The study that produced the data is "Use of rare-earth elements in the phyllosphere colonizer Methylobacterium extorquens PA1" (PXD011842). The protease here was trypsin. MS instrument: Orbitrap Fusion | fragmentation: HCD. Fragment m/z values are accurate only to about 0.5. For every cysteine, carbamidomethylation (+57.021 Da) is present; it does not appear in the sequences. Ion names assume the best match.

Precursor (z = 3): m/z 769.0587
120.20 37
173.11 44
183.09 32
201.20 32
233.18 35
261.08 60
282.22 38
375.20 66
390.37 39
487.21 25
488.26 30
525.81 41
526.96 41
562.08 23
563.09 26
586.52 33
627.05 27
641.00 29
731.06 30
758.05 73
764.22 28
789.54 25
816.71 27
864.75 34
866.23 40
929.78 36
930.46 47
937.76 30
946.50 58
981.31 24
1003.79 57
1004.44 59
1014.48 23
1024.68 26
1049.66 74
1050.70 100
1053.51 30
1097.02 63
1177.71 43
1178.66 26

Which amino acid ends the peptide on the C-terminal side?
K = lysine.

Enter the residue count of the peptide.
Its length is 20 residues.

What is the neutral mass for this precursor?
Using (m/z − 1.00728) × 3, the mass is 2304.154 Da.

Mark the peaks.
390.37 (y4), 487.21 (y5 +P), 586.52 (y6 +V), 627.05 (y11^2+), 758.05 (y13^2+ +FD), 864.75 (y15^2+ +NV), 1003.79 (y17^2+ +FM), 1097.02 (y19^2+ +SV), 201.20 (b2 +IS), 1053.51 (b9), 173.11 (a2), 120.20 (Imm-F)

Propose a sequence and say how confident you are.
ISVFMNVFDCHVNRVPVSGK
Est. probability: 0.99

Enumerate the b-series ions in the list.
b2 and b9.

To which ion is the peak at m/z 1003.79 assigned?
The ion y17^2+ gives the peak at m/z 1003.79; it corresponds to the last 17 residues (FMNVFDCHVNRVPVSGK), charge 2+.